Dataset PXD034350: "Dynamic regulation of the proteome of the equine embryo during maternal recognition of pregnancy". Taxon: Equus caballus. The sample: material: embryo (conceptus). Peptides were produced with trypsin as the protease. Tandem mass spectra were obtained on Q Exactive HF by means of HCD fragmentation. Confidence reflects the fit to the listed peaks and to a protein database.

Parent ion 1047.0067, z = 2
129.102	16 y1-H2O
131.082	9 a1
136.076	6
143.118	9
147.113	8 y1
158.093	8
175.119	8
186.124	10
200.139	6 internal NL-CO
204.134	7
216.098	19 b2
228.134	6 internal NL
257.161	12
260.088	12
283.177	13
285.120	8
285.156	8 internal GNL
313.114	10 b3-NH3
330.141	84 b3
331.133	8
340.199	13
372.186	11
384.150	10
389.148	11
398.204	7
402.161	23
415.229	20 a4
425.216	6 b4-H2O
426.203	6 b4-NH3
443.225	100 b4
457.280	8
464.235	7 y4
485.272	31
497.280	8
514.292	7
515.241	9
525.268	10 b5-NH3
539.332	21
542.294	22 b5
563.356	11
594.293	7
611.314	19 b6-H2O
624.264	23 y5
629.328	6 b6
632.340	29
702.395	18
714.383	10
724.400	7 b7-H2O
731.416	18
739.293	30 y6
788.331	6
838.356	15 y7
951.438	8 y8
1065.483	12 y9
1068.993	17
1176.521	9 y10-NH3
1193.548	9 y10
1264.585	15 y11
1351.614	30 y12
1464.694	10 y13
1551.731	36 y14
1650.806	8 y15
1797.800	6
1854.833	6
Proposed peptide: [+57.0215]-TGNLVSLSAQNLVDC[+57.0215]STEK - 0.40
Precursor neutral mass: 2091.999 Da